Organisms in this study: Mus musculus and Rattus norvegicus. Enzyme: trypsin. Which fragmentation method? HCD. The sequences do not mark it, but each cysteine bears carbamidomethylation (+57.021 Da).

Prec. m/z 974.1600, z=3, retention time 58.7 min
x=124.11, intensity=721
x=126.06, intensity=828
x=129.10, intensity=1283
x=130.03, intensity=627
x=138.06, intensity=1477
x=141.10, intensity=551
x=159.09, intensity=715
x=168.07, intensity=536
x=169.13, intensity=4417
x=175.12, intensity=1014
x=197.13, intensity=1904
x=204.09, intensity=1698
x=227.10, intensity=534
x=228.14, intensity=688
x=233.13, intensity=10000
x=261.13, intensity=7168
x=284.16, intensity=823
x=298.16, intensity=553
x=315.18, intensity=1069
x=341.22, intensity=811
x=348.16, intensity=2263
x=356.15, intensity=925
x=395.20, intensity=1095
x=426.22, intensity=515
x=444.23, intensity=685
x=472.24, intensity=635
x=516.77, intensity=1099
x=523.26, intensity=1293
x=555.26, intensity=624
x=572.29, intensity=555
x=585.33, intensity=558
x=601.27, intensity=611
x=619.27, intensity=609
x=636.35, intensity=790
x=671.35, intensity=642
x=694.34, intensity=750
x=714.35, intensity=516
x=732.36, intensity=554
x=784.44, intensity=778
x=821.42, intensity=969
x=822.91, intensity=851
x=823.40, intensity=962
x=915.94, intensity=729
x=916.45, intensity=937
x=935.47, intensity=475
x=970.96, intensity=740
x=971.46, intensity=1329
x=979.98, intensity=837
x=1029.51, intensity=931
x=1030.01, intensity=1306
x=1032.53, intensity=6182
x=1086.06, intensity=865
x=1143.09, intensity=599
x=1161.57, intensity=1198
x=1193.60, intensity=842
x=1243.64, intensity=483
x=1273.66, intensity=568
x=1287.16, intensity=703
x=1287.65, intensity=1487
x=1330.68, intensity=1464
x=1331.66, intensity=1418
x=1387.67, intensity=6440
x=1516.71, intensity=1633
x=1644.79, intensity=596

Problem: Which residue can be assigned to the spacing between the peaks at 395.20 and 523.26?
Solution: The spacing comes out at 128.06. That corresponds to glutamine (Q), residue mass 128.06.

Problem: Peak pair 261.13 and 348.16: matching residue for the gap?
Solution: Spacing 87.03 -> serine (S), residue mass 87.03.

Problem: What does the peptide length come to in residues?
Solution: 25 residues in total.

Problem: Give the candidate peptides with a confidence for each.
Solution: M(+15.99)LSSTTILVQWKEPEEPNGQIQGYR (0.99)

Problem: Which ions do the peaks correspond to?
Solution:
- imm(W), 159.09
- y1, 175.12
- b2-64, 197.13
- int EP, 227.10
- int VQ, 228.14
- a2, 233.13
- b2, 261.13
- b3-64, 284.16
- int WK, 315.18
- int LVQ, 341.22
- b3, 348.16
- int EPE, 356.15
- y3, 395.20
- int WKE, 444.23
- b5-64, 472.24
- y9^2+, 516.77
- y4, 523.26
- y10-18^2+, 572.29
- b6-18, 619.27
- y5, 636.35
- y12^2+, 694.34
- b7-18, 732.36
- y7, 821.42
- y14^2+, 822.91
- y14^2+ isotope, 823.40
- y15^2+, 915.94
- y15^2+ isotope, 916.45
- y8, 935.47
- y16-18^2+, 970.96
- y16-17^2+, 971.46
- y16^2+, 979.98
- y17^2+, 1029.51
- y17^2+ isotope, 1030.01
- y9, 1032.53
- y18^2+, 1086.06
- y10, 1161.57
- y21^2+, 1243.64
- y22^2+, 1287.16
- y23^2+, 1330.68
- y12, 1387.67
- y13, 1516.71
- y14, 1644.79

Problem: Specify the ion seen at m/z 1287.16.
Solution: Ion y22^2+ is the peak at m/z 1287.16: the last 22 residues (STTILVQWKEPEEPNGQIQGYR), charge 2+.

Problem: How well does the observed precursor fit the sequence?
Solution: Calculation gives m/z 974.1552, hence an error of +5.0 ppm.

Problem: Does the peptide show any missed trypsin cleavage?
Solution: 1; cleavage was missed after K12.

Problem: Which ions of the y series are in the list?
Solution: y1, y3, y4, y5, y7, y8, y9, y10, y12, y13, y14, y15, y16, y17, y18, y21, y22 and y23.